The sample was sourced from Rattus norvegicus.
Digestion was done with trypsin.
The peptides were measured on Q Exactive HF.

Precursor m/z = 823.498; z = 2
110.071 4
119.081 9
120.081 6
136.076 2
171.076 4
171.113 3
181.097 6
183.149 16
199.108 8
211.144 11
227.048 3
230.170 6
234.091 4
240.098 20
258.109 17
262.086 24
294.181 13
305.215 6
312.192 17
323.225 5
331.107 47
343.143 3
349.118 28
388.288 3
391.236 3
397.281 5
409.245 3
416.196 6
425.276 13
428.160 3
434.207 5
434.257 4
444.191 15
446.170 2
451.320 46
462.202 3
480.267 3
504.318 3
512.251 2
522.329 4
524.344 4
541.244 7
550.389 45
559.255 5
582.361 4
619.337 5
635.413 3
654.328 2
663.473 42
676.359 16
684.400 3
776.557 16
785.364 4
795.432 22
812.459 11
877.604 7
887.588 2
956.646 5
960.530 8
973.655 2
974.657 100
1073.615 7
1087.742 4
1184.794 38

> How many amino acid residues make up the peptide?
Its length is 12 residues.

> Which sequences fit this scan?
TC[+57.0215]SIPIPTIIVK[+304.2071]
P(correct): 99%
Next best: nothing close

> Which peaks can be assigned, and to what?
ion	m/z
internal PT-CO	171.113
internal PT-H2O	181.097
internal IP-CO	183.149
internal PT	199.108
internal IP	211.144
a2	234.091
b2	262.086
internal IPT-H2O	294.181
intact tag	305.215
internal IPT	312.192
b3-H2O	331.107
b3	349.118
internal PIPT	409.245
internal IPTI	425.276
a4	434.207
b4-H2O	444.191
y1	451.320
b4	462.202
internal PIPTI	522.329
internal PTIIV	524.344
b5-H2O	541.244
y2	550.389
b5	559.255
internal PIPTII	635.413
b6-H2O	654.328
y3	663.473
y4	776.557
y5	877.604
y6-H2O	956.646
y6	974.657
y7	1087.742
y8	1184.794

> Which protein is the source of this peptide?
SH3 and multiple ankyrin repeat domains protein 2 (Shank2, Q9QX74), residues 652 to 663; the same sequence is also encoded elsewhere (other genes: 1).

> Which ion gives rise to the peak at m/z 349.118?
The peak at m/z 349.118 is the ion b3, which here means the first 3 residues (TCS), charge 1+.

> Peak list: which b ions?
b2, b3, b4 and b5.

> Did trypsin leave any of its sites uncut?
No, none.